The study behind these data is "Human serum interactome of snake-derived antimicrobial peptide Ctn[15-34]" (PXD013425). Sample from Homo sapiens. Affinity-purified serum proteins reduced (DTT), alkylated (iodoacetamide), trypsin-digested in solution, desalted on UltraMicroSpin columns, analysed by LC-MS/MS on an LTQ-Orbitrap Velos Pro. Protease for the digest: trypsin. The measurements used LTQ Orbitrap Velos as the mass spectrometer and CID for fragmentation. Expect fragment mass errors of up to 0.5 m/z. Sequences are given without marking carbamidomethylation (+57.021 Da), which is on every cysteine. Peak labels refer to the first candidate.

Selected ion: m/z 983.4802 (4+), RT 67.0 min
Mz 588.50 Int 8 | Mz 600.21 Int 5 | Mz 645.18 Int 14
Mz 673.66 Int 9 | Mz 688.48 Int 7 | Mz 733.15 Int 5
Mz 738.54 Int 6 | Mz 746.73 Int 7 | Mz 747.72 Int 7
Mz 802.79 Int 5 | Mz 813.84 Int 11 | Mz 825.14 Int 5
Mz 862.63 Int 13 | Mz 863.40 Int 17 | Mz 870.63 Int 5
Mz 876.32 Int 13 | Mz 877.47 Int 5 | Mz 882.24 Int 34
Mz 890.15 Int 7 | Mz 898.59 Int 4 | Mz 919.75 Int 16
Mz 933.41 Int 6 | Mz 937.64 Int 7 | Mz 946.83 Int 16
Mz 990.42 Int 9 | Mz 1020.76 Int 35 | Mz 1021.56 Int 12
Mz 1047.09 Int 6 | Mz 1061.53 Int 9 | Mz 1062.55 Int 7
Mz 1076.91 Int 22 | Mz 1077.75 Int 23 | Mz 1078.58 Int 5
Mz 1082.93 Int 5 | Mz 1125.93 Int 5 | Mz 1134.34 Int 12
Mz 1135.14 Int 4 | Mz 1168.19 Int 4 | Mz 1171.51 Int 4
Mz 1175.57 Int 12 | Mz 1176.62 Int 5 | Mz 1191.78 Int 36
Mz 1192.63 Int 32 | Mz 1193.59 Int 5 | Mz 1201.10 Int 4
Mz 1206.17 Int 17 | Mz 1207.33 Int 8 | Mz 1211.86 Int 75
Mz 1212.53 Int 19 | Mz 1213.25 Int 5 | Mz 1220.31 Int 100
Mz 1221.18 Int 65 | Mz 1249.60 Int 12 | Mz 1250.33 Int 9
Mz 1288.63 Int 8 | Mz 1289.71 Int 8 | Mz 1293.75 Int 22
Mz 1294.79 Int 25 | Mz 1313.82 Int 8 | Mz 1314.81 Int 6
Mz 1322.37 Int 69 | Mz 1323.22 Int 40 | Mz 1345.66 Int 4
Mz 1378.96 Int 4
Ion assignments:
y(21)++: 1220.31
y(32)+++: 1211.86
y(23)++: 1322.37
y(20)++: 1191.78
y(17)++: 1020.76
y(22)++: 1293.75
y(24)+++: 919.75
b(18)++: 946.83
b(12)++: 645.18
y(19)++: 1134.34
b(11): 1175.57
y(33)+++: 1249.60
y(21)+++: 813.84
b(13)++: 673.66
b(10): 1061.53
b(12) isotope: 1289.71
b(12): 1288.63
b(11)++: 588.50
b(17)++: 890.15
b(7): 688.48
b(10) isotope: 1062.55
b(11) isotope: 1176.62
b(9): 898.59
b(13): 1345.66
Likeliest peptide: NAIGGKFPLYNLGFGNN[+0.9840]LNYNFLENMALENHGFAR
Certainty: very weak
Next best: NAIGGKFPLYNLGFGN[+0.9840]NLNYNFLENMALENHGFAR - very weak; NAIGGKFPLYNLGFGNNLNYN[+0.9840]FLENMALENHGFAR - very weak; NAIGGKFPLYNLGFGNNLNYNFLENMALEN[+0.9840]HGFAR - very weak
The fragments leave the site open.
Observed mass: 3929.892 Da